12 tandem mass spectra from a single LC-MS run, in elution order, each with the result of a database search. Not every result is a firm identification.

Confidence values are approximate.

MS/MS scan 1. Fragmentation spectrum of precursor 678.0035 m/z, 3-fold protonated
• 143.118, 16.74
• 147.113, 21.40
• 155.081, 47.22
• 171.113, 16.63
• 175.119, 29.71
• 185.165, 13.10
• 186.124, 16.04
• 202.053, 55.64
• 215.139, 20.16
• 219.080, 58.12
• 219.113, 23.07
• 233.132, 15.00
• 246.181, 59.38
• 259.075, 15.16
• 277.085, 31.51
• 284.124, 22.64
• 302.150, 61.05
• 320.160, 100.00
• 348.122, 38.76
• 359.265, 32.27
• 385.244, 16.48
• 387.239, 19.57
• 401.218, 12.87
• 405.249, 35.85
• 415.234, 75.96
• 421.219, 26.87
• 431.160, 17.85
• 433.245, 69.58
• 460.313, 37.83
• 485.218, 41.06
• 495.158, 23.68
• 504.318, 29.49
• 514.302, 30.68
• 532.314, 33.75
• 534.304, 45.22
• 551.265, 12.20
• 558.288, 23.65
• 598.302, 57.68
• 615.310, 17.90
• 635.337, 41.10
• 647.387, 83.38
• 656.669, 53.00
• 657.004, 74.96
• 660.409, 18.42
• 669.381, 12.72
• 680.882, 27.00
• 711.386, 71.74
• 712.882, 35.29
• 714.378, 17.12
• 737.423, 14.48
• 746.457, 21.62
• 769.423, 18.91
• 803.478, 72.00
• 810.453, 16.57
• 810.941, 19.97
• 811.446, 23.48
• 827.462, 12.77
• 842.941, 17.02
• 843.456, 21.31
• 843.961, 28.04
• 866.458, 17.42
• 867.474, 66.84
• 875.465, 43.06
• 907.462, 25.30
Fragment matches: 175.119 -> y1, 485.218 -> y3, 598.302 -> y4, 711.386 -> y5, 810.453 -> y6, 867.474 -> y7, 712.882 -> y12^2, 769.423 -> y13^2, 495.158 -> b4, 421.219 -> y3-64, 534.304 -> y4-64, 647.387 -> y5-64, 746.457 -> y6-64, 803.478 -> y7-64, 680.882 -> y12-64^2, 737.423 -> y13-64^2, 656.669 -> prec-64^3, 657.004 -> prec-64^3 iso1
What it could be:
1) AMEM[Dioxidation]IGKEDKGVLLYM[Oxidation]R | possible
2) AM[Dioxidation]EMIGKEDKGVLLYM[Oxidation]R | unlikely

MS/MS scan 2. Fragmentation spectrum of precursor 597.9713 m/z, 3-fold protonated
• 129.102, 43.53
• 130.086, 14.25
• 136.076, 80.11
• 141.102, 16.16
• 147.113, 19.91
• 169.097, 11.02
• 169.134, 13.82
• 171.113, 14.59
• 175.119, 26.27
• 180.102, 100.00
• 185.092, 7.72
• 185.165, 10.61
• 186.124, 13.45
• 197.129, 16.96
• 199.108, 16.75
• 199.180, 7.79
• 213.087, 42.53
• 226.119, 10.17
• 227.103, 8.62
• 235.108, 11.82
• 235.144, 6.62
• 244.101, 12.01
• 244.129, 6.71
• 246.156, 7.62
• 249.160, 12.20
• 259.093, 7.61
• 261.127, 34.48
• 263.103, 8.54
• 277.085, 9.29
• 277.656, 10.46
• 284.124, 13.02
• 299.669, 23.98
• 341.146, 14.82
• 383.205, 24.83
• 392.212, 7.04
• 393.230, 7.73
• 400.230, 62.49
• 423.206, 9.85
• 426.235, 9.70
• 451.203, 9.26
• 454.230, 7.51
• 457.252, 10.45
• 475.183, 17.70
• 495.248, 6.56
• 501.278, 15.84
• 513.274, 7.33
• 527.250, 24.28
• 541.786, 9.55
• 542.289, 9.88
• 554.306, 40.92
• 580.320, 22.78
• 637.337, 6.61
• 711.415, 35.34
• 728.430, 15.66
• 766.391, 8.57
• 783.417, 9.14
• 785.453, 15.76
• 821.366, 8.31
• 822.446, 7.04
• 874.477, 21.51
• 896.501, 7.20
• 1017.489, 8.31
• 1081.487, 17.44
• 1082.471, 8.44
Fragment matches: 175.119 -> y1, 400.230 -> y3, 501.278 -> y4, 299.669 -> y5^2, 711.415 -> y6, 874.477 -> y7, 766.391 -> y12^2, 261.127 -> b2, 1081.487 -> b8, 383.205 -> y3-17, 580.320 -> y5-18, 197.129 -> b2-64, 451.203 -> b7-17^2, 1017.489 -> b8-64, 136.076 -> imm Y
What it could be:
1) LM[Oxidation]EEVDK[Carbamidomethyl]YIPTPQR | possible
2) LM[Oxidation]EEVD[Carbamidomethyl]KYIPTPQR | unlikely

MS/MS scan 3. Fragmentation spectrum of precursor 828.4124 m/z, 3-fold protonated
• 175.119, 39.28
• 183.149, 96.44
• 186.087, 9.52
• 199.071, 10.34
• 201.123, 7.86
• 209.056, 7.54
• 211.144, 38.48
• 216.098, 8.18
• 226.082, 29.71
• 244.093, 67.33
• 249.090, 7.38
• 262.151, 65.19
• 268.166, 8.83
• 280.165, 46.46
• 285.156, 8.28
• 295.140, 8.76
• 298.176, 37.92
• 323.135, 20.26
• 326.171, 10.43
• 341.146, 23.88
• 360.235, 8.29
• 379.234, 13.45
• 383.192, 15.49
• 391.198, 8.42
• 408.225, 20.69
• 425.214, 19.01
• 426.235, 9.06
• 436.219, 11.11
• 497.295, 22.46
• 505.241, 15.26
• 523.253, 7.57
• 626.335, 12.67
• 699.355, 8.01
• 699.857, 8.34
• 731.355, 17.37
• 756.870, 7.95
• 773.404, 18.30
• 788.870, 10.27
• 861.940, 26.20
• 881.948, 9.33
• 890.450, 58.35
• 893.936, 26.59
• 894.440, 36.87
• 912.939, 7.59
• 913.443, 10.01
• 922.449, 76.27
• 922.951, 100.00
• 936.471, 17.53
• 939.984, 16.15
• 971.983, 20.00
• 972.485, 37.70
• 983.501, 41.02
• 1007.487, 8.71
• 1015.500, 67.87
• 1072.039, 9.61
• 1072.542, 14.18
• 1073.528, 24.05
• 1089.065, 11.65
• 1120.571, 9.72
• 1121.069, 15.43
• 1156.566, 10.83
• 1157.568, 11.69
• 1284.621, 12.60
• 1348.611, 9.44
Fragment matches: 175.119 -> y1, 360.235 -> y2, 497.295 -> y3, 626.335 -> y4, 773.404 -> y5, 936.471 -> y6, 1073.528 -> y7, 1348.611 -> y9, 731.355 -> y10^2, 788.870 -> y11^2, 893.936 -> y13^2, 922.449 -> y14^2, 971.983 -> y15^2, 1015.500 -> y16^2, 1072.039 -> y17^2, 1120.571 -> y18^2, 244.093 -> b2, 341.146 -> b3, 1156.566 -> y8-64, 1284.621 -> y9-64, 699.355 -> y10-64^2, 756.870 -> y11-64^2, 861.940 -> y13-64^2, 890.450 -> y14-64^2, 913.443 -> y14-18^2, 939.984 -> y15-64^2, 983.501 -> y16-64^2, 226.082 -> b2-18, 323.135 -> b3-18, 436.219 -> b4-18, 523.253 -> b5-18, 216.098 -> a2, 183.149 -> internal PI-28, 201.123 -> internal IS, 211.144 -> internal PI, 268.166 -> internal GPL, 280.165 -> internal PIS-18, 298.176 -> internal PIS, 326.171 -> internal PLD, 383.192 -> internal GPLD, 699.857 -> y10-64^2 iso1, 894.440 -> y13^2 iso1, 922.951 -> y14^2 iso1, 972.485 -> y15^2 iso1, 1072.542 -> y17^2 iso1, 1121.069 -> y18^2 iso1, 1157.568 -> y8-64 iso1
What it could be:
1) ENPISVGPLDLQM[Oxidation]HYFEHK[Carbamidomethyl]R | likely
2) ENPISVGPLDLQM[Oxidation]HYFEH[Carbamidomethyl]KR | unlikely

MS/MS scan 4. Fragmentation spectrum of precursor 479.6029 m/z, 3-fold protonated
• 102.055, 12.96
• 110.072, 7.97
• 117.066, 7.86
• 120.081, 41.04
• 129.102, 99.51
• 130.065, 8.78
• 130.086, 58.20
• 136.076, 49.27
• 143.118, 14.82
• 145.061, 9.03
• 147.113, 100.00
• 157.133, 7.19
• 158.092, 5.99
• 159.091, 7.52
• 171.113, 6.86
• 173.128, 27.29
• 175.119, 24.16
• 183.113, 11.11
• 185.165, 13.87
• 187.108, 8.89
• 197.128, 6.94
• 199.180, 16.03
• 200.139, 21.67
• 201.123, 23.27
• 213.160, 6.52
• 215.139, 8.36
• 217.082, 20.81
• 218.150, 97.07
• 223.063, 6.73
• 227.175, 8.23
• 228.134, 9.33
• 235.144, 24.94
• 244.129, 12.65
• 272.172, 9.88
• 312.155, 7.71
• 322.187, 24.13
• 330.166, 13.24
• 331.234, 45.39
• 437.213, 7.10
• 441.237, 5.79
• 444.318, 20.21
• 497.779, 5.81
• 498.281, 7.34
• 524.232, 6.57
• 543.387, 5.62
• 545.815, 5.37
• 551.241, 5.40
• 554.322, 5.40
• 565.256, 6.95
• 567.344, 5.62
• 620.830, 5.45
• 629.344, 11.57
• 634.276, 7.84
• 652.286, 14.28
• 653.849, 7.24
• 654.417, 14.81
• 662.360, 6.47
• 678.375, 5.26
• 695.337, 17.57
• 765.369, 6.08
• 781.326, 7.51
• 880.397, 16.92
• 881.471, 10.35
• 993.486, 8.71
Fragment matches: 147.113 -> y1, 218.150 -> y2, 331.234 -> y3, 444.318 -> y4, 543.387 -> y5, 881.471 -> y8, 441.237 -> y8^2, 497.779 -> y9^2, 554.322 -> y10^2, 662.360 -> y12^2, 201.123 -> b2, 330.166 -> b3, 993.486 -> b9, 129.102 -> y1-18, 130.086 -> y1-17, 200.139 -> y2-18, 678.375 -> y6-18, 653.849 -> y12-17^2, 183.113 -> b2-18, 312.155 -> b3-18, 173.128 -> a2, 143.118 -> internal LG-28, 171.113 -> internal LG, 185.165 -> internal VI-28, 199.180 -> internal LL-28, 213.160 -> internal VI, 217.082 -> internal SE, 227.175 -> internal LL, 102.055 -> imm E
What it could be:
1) LSELLGQEVILAK with an aluminium ion in place of three protons (+23.958 Da); the site is not settled | probable

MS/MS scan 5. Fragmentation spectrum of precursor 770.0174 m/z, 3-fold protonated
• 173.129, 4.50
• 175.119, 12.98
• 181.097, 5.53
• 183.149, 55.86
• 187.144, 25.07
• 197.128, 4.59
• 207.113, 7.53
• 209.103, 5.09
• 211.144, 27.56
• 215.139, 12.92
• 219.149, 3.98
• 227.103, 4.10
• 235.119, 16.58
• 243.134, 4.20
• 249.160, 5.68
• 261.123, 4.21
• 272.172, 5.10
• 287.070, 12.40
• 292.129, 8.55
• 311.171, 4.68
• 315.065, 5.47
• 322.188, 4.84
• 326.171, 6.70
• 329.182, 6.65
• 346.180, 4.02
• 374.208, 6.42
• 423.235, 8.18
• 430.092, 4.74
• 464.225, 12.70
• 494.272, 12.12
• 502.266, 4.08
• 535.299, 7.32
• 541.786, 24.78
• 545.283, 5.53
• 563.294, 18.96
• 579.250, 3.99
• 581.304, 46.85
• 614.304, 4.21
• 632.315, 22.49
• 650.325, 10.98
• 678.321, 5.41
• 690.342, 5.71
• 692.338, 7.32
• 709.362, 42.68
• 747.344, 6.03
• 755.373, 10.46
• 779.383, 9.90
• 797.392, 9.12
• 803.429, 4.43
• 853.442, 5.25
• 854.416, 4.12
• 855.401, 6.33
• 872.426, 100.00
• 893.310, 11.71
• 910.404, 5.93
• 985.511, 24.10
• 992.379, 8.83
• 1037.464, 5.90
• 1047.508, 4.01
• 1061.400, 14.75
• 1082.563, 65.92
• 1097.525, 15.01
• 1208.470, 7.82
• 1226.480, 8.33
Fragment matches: 175.119 -> y1, 322.188 -> y2, 423.235 -> y3, 494.272 -> y4, 581.304 -> y5, 709.362 -> y6, 872.426 -> y7, 985.511 -> y8, 1082.563 -> y9, 541.786 -> y9^2, 315.065 -> b2, 430.092 -> b3, 893.310 -> b8, 992.379 -> b9, 1226.480 -> b11, 563.294 -> y5-18, 692.338 -> y6-17, 346.180 -> y6-18^2, 854.416 -> y7-18, 855.401 -> y7-17, 650.325 -> y11-17^2, 1061.400 -> b10-18, 1208.470 -> b11-18, 287.070 -> a2, 183.149 -> internal PI-28, 211.144 -> internal PI, 235.119 -> internal PH, 292.129 -> internal YQ, 329.182 -> internal TGAV, 374.208 -> internal PIY, 464.225 -> internal PHTGA, 502.266 -> internal PIYQ
What it could be:
1) C[Trioxidation]YDPHTGAVSFPIYQSATFR | probable
Elemental formula: C103H146N26O33S
Explained intensity: 72%
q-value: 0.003

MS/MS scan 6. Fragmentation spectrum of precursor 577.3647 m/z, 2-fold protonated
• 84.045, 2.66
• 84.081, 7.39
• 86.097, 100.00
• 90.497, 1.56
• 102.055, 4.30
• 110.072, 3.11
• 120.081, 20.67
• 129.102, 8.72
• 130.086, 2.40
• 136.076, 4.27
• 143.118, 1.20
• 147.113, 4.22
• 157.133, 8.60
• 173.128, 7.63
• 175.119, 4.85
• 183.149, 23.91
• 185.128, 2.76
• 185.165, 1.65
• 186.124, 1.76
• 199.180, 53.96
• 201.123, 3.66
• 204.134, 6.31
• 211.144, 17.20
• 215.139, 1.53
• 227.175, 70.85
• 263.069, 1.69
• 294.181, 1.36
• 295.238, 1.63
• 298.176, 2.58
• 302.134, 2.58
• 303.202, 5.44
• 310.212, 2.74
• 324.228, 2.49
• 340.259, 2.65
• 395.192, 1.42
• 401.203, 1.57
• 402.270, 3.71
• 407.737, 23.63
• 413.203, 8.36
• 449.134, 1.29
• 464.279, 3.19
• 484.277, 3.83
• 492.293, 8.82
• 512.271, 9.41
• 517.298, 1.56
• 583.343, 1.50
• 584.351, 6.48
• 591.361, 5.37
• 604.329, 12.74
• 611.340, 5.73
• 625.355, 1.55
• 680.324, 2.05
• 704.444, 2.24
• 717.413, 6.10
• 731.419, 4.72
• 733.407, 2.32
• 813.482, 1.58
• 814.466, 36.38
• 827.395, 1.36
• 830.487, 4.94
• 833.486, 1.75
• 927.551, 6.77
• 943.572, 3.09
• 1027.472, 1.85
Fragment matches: 147.113 -> y1, 204.134 -> y2, 303.202 -> y3, 402.270 -> y4, 517.298 -> y5, 604.329 -> y6, 717.413 -> y7, 814.466 -> y8, 407.737 -> y8^2, 927.551 -> y9, 464.279 -> y9^2, 227.175 -> b2, 340.259 -> b3, 129.102 -> y1-18, 130.086 -> y1-17, 186.124 -> y2-18, 199.180 -> a2, 173.128 -> internal IS-28, 183.149 -> internal LP-28, 201.123 -> internal IS, 211.144 -> internal LP, 298.176 -> internal PIS, 302.134 -> internal SN[Deamidated]V, 324.228 -> internal LLP, 401.203 -> internal SN[Deamidated]VV, 413.203 -> internal PISN[Deamidated], 512.271 -> internal PISN[Deamidated]V, 611.340 -> internal PISN[Deamidated]VV, 84.081 -> imm K-17, 86.097 -> imm L/I
What it could be:
1) LLLPISN[Deamidated]VVGK | confident
Elemental formula: C54H96N12O15
Explained intensity: 79%
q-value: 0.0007

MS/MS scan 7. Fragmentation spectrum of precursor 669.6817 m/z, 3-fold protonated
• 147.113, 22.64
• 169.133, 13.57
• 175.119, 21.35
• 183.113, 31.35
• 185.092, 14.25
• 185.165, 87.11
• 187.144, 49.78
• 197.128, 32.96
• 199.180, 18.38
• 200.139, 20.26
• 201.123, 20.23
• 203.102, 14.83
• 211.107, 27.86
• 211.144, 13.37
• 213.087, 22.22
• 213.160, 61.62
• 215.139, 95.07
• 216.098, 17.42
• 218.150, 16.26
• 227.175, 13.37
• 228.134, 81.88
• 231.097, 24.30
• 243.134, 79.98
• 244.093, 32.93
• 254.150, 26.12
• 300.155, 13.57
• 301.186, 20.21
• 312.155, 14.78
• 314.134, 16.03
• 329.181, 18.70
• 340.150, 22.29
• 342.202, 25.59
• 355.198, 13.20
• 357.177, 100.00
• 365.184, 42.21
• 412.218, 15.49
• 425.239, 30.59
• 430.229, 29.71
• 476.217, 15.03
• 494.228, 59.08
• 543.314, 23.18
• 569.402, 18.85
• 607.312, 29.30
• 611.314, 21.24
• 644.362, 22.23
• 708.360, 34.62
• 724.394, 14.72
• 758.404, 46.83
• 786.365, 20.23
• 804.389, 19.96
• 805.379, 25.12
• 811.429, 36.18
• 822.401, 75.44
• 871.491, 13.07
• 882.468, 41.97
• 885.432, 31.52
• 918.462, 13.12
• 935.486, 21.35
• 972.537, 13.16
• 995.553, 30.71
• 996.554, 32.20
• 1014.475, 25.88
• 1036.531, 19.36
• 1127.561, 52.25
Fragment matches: 147.113 -> y1, 218.150 -> y2, 365.184 -> y3, 494.228 -> y4, 607.312 -> y5, 708.360 -> y6, 822.401 -> y7, 935.486 -> y8, 1036.531 -> y9, 228.134 -> b2, 357.177 -> b3, 201.123 -> y2-17, 301.186 -> y3-64, 430.229 -> y4-64, 476.217 -> y4-18, 543.314 -> y5-64, 644.362 -> y6-64, 758.404 -> y7-64, 804.389 -> y7-18, 805.379 -> y7-17, 871.491 -> y8-64, 918.462 -> y8-17, 972.537 -> y9-64, 211.107 -> b2-17, 340.150 -> b3-17, 200.139 -> a2, 329.181 -> a3, 300.155 -> internal Q[Deamidated]IG
What it could be:
1) LNQ[Deamidated]IGTLTETLNTIEM[Oxidation]AK | confident
Elemental formula: C85H147N21O32S
Explained intensity: 44%
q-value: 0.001

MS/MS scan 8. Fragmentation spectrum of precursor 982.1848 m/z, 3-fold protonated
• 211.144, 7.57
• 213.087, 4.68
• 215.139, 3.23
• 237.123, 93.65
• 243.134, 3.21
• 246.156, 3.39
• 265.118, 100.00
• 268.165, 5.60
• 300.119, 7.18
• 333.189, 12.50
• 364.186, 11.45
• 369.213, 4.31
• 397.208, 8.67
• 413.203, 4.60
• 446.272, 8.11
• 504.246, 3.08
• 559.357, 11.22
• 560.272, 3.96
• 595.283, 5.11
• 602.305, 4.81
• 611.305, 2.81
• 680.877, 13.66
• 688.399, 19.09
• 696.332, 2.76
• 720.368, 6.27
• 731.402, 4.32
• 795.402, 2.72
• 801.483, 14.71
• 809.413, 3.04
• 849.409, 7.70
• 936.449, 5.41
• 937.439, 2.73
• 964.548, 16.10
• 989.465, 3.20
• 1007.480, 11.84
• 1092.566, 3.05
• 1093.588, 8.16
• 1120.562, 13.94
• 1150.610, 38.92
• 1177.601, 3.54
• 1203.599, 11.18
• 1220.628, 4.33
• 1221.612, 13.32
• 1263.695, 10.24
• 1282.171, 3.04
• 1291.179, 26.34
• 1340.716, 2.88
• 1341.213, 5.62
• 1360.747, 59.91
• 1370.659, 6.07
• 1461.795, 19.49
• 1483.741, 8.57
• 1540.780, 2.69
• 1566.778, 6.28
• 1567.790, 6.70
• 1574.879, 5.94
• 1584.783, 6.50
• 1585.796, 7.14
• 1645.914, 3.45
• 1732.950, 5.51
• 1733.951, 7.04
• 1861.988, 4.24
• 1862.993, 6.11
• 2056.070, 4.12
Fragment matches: none
What it could be: unassigned

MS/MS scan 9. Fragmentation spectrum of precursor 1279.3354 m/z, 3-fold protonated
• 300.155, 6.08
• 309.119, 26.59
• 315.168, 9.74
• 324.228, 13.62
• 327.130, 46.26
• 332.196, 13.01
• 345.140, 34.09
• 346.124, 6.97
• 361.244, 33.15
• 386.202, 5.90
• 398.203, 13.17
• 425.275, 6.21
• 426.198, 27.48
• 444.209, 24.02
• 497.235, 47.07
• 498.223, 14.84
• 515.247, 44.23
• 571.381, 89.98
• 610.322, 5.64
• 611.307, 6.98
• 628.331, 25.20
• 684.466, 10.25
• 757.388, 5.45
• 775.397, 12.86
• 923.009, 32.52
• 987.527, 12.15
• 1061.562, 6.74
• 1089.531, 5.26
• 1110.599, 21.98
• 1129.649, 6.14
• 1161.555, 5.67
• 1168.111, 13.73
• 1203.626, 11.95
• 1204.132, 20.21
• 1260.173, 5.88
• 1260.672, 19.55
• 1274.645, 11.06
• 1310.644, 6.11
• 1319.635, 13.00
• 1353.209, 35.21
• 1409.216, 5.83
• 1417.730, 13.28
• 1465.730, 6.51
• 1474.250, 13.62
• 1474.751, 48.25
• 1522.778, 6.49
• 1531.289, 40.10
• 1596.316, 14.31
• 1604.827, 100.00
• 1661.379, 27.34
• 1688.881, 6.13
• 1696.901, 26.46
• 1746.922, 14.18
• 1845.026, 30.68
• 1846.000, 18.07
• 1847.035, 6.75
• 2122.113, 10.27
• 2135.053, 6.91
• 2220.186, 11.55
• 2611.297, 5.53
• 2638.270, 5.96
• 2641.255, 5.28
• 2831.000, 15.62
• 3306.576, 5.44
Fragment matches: 361.244 -> y3, 571.381 -> y5, 684.466 -> y6, 1129.649 -> y10, 1845.026 -> y16, 923.009 -> y16^2, 987.527 -> y17^2, 2220.186 -> y19, 1110.599 -> y19^2, 1168.111 -> y20^2, 1203.626 -> y21^2, 1260.173 -> y22^2, 1353.209 -> y24^2, 1417.730 -> y25^2, 1474.751 -> y26^2, 1531.289 -> y27^2, 1604.827 -> y28^2, 1661.379 -> y29^2, 1696.901 -> y30^2, 345.140 -> b3, 444.209 -> b4, 515.247 -> b5, 628.331 -> b6, 775.397 -> b7, 1409.216 -> y25-17^2, 1465.730 -> y26-18^2, 1522.778 -> y27-17^2, 1596.316 -> y28-17^2, 327.130 -> b3-18, 426.198 -> b4-18, 497.235 -> b5-18, 498.223 -> b5-17, 610.322 -> b6-18, 611.307 -> b6-17, 757.388 -> b7-18, 300.155 -> internal GQ[Deamidated]L, 315.168 -> internal SQV, 324.228 -> internal LPI, 332.196 -> internal AIF, 386.202 -> internal SQVA, 425.275 -> internal PILT, 1204.132 -> y21^2 iso1
What it could be:
1) ESQVAIFINEGQ[Deamidated]LADVFEPGRYELTTENLPILTK | probable
Elemental formula: C173H271N41O57
Explained intensity: 81%
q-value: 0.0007

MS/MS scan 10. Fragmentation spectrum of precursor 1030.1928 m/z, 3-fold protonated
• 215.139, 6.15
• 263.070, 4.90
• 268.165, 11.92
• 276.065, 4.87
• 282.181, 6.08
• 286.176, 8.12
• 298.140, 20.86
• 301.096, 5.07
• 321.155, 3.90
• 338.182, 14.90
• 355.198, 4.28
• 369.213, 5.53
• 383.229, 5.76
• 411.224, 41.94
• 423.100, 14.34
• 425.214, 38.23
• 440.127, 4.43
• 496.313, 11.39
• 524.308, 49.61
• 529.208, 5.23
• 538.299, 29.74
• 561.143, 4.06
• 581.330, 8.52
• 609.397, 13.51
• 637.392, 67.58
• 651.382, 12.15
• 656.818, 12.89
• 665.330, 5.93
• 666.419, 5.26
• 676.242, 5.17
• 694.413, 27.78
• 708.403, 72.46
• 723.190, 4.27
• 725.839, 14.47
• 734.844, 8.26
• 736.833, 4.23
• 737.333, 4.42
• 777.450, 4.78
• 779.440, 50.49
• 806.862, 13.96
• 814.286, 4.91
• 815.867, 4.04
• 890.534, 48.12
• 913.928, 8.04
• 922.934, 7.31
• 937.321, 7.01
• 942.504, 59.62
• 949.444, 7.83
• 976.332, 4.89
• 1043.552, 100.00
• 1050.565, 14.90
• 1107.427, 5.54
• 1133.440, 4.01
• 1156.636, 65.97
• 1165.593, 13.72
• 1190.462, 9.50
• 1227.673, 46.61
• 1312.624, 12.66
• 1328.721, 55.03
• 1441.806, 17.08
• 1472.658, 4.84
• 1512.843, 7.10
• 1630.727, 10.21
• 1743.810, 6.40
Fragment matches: 338.182 -> y2, 282.181 -> b3, 411.224 -> b4, 524.308 -> b5, 637.392 -> b6, 694.413 -> b7, 890.534 -> b9, 1050.565 -> b10, 1165.593 -> b11, 1312.624 -> b12, 1472.658 -> b13, 1630.727 -> b15, 1743.810 -> b16, 321.155 -> y2-17, 383.229 -> a4, 496.313 -> a5, 609.397 -> a6, 666.419 -> a7, 268.165 -> internal LGP, 286.176 -> internal ALT, 423.100 -> internal C[Carbamidomethyl]DM[Oxidation]
What it could be:
1) PLAELLGPVC[Carbamidomethyl]DM[Oxidation]C[Carbamidomethyl]SALTAITYAGILTYR as its M+3 isotope | possible
2) LPAELLGPVC[Carbamidomethyl]DM[Oxidation]C[Carbamidomethyl]SALTAITYAGILTYR as its M+3 isotope | unlikely

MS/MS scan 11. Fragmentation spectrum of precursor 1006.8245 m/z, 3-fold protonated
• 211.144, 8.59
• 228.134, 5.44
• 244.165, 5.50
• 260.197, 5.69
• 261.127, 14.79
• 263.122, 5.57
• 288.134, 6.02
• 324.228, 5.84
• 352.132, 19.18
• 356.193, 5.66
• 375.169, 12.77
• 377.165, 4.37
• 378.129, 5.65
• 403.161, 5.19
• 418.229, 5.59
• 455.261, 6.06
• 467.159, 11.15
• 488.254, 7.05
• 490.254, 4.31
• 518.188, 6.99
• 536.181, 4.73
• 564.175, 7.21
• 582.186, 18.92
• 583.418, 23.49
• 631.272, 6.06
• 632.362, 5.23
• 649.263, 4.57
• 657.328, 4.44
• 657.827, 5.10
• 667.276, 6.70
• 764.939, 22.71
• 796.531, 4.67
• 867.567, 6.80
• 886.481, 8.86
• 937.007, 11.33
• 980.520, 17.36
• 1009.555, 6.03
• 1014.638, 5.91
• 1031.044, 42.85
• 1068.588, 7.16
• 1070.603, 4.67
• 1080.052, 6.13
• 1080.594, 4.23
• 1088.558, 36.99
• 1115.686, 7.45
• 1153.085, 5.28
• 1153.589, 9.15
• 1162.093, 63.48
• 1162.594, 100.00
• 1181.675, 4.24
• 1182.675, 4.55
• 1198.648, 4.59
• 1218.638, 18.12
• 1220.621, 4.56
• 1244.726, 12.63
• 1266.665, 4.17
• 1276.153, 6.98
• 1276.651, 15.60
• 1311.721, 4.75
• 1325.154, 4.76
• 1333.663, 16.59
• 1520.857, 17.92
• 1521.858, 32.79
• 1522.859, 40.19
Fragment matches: 764.939 -> y13^2, 886.481 -> y16^2, 937.007 -> y17^2, 980.520 -> y18^2, 1031.044 -> y19^2, 1088.558 -> y20^2, 1162.093 -> y21^2, 1218.638 -> y22^2, 1276.153 -> y23^2, 1333.663 -> y24^2, 352.132 -> b3, 467.159 -> b4, 582.186 -> b5, 1198.648 -> y10-17, 1080.052 -> y20-17^2, 1153.085 -> y21-18^2, 1153.589 -> y21-17^2, 1325.154 -> y24-17^2, 288.134 -> b3-64, 403.161 -> b4-64, 518.188 -> b5-64, 564.175 -> b5-18, 631.272 -> b6-64, 378.129 -> internal FDD, 1162.594 -> y21^2 iso1, 1276.651 -> y23^2 iso1
What it could be:
1) M[Oxidation]GFDDIFDTSTGADLTVLEESAELLRR as its M+1 isotope | probable
Elemental formula: C129H205N33O48S
Explained intensity: 60%
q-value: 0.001

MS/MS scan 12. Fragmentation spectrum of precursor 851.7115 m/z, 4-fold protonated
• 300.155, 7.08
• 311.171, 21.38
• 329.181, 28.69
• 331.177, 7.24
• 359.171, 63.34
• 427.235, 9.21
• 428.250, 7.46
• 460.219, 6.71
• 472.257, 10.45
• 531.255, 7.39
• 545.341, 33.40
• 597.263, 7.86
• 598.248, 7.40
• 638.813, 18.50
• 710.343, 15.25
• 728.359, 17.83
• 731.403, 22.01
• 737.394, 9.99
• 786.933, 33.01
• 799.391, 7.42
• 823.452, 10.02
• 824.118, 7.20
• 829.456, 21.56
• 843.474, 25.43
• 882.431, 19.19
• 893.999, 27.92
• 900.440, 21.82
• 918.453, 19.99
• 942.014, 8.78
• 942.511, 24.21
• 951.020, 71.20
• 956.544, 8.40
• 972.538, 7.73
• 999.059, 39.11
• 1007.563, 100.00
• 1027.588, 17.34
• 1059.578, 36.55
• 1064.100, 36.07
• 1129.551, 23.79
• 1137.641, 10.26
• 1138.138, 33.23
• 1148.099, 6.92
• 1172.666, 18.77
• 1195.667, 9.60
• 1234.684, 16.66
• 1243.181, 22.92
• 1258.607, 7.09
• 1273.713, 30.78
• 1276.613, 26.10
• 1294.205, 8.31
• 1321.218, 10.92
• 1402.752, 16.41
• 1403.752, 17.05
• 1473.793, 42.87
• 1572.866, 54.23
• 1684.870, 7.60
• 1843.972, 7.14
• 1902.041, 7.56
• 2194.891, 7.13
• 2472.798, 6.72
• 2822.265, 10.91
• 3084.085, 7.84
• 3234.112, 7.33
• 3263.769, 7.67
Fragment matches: 545.341 -> y4, 731.403 -> y6, 972.538 -> y8, 1059.578 -> y9, 1172.666 -> y10, 1273.713 -> y11, 1402.752 -> y12, 1473.793 -> y13, 737.394 -> y13^2, 1572.866 -> y14, 786.933 -> y14^2, 843.474 -> y15^2, 893.999 -> y16^2, 951.020 -> y17^2, 1007.563 -> y18^2, 1064.100 -> y19^2, 1137.641 -> y20^2, 1243.181 -> y22^2, 918.453 -> b10, 1129.551 -> b12, 1276.613 -> b13, 942.014 -> y17-18^2, 942.511 -> y17-17^2, 999.059 -> y18-17^2, 1234.684 -> y22-17^2, 728.359 -> b8-18, 799.391 -> b9-18, 900.440 -> b10-18, 1258.607 -> b13-18, 300.155 -> internal VAE, 311.171 -> internal QSI-18, 329.181 -> internal QSI, 359.171 -> internal PNF, 428.250 -> internal NTIV, 460.219 -> internal TPNF, 472.257 -> internal PNFI, 1138.138 -> y20^2 iso1, 1403.752 -> y12 iso1
What it could be:
1) SVGSSQSIATPNFIINTIVAETLSQIADRLEK as its M+1 isotope | confident
Elemental formula: C148H248N40O51
Explained intensity: 79%
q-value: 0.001

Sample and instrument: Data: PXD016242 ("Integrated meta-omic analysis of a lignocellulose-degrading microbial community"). Sample conditions: organism: SEM1b microbial consortium (Ruminiclostridium thermocellum, Coprothermobacter proteolyticus, Methanothermobacter thermautotrophicus and others); material: cells from culture; medium: spruce cellulose medium; time: 23 h. The protease used was trypsin. MS/MS on Q Exactive, fragmentation by HCD.